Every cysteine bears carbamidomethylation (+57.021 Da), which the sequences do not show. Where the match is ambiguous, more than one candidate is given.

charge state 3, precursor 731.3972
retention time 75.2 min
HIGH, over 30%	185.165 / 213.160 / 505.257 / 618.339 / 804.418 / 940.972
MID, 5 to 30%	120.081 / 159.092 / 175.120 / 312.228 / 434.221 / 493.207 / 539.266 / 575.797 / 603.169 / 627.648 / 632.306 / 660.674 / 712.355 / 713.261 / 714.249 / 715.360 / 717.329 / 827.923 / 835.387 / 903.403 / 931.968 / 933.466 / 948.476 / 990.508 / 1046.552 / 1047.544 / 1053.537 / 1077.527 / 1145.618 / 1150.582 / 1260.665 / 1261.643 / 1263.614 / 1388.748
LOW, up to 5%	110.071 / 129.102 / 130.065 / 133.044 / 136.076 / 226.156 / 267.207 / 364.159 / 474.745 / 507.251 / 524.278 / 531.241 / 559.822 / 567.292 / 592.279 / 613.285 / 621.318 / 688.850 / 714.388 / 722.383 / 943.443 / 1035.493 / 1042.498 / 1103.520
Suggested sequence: VLVPEHEKDVLEWIACVR (highly likely)
Formula: C99H158N26O28S
Precursor error: +10.9 ppm
Matched intensity: 69%
Bonds covered: 12 of 17
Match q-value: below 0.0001
Ions assigned: 213.160 is b2 | 940.972 is y15(2+) | 505.257 is y4 | 804.418 is b7 | 185.165 is a2 | 618.339 is y5 | 933.466 is y7 | 990.508 is y16(2+) | 1047.544 is b9 | 1046.552 is y8 | 159.092 is immonium W | 312.228 is b3 | 175.120 is y1 | 827.923 is y13(2+) | 627.648 is y15(3+) | 434.221 is y3 | 1388.748 is b12 | 1145.618 is y9 | 660.674 is y16(3+) | 931.968 is y15-18(2+) | 493.207 is int PEHE | 531.241 is int WIAC | 110.071 is immonium H | 524.278 is b9(2+) | 133.044 is immonium C(cam)

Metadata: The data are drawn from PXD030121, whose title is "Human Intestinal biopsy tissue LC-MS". organism=Homo sapiens. Conditions of this sample: material: colon biopsy tissue; clinical group: severe ulcerative colitis; treatment: none (no infliximab history). Proteins were digested with trypsin. Which instrument and fragmentation? Orbitrap Exploris 480 and HCD.